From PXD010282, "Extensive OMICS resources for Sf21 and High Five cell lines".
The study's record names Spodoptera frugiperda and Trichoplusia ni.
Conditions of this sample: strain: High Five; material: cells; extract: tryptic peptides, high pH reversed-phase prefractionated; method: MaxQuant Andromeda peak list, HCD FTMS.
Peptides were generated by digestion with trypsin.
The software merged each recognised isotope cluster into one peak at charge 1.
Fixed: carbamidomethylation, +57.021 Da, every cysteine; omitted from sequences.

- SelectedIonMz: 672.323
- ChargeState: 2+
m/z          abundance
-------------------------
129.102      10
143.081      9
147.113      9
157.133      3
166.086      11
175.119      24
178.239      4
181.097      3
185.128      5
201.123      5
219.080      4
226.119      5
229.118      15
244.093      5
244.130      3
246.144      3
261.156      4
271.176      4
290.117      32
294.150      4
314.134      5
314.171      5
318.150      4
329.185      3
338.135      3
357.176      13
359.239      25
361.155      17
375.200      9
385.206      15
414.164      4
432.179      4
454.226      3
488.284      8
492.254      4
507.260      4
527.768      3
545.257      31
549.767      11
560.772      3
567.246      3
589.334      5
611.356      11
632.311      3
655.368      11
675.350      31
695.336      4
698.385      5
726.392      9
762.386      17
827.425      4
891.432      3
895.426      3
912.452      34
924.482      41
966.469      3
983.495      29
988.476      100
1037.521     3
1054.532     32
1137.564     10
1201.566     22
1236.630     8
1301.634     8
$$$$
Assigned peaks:
m/z 147.113: y1 +K
m/z 261.156: y2 +N
m/z 375.200: y3 +N
m/z 488.284: y4 +I
m/z 589.334: y5 +T
m/z 726.392: y6 +H
m/z 912.452: y8 +GE
m/z 983.495: y9 +A
m/z 492.254: y9++
m/z 1054.532: y10 +A
m/z 527.768: y10++
m/z 1201.566: y11 +M(ox)
m/z 143.081: b1 +(carb)-V
m/z 290.117: b2 +M(ox)
m/z 361.155: b3 +A
m/z 129.102: y1-H2O
m/z 244.130: y2-NH3
m/z 895.426: y8-NH3
m/z 966.469: y9-NH3
m/z 1137.564: y11-CH4SO
m/z 226.119: b2-CH4SO
m/z 329.185: int TIN
Candidates, best first:
  (carb)-VM(ox)AAGEHTINNK | fairly high
Monoisotopic mass: 1342.6299 Da
Bond coverage: 10 of 11
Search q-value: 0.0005
Precursor neutral mass: 1342.631 Da
Order not fixed by the main ion series: G5-E6